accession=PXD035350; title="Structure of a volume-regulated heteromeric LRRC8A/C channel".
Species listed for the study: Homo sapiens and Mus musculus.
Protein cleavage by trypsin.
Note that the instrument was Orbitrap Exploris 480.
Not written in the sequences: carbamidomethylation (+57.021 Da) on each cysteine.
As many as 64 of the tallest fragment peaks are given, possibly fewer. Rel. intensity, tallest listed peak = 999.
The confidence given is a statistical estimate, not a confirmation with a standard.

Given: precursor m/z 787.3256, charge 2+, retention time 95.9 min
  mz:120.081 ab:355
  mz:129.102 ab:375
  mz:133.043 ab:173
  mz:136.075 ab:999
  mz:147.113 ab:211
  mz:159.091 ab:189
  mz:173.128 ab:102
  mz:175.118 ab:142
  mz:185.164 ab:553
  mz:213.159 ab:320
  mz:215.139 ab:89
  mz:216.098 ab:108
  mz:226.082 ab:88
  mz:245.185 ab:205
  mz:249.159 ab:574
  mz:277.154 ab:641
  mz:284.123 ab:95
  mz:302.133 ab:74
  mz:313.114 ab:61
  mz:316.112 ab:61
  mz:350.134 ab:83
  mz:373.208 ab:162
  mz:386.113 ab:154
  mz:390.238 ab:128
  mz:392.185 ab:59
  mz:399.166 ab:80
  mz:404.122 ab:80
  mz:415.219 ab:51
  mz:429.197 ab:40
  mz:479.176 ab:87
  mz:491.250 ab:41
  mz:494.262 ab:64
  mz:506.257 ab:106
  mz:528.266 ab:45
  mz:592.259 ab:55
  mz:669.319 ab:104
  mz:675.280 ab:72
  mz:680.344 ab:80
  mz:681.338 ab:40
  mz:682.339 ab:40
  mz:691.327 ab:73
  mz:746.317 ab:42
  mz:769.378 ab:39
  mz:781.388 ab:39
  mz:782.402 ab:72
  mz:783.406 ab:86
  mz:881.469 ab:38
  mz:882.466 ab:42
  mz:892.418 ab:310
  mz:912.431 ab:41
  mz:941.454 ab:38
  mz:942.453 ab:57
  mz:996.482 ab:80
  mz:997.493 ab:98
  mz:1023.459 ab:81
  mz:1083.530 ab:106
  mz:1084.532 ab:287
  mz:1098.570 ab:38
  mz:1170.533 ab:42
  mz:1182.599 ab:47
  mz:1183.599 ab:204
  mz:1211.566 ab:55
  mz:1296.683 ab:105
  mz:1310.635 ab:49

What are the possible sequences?
#1 ENCFMPDWFEAK 0.99

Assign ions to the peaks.
120.081 -> imm(F), 129.102 -> y1-H2O, 133.043 -> imm(C(cam)), 147.113 -> y1, 159.091 -> imm(W), 216.098 -> a2, 226.082 -> b2-H2O, 386.113 -> b3-H2O, 404.122 -> b3, 494.262 -> y4, 680.344 -> y5, 892.418 -> y7, 1023.459 -> y8, 1170.533 -> y9

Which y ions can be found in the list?
y1, y4, y5, y7, y8 and y9.

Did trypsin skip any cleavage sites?
None present.

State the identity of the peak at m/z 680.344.
The peak at m/z 680.344 belongs to y5, i.e. the last 5 residues (WFEAK), charge 1+.

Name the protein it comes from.
tRNA (guanosine(18)-2'-O)-methyltransferase TARBP1 (TARBP1, Q13395, Homo sapiens), residues 623 to 634.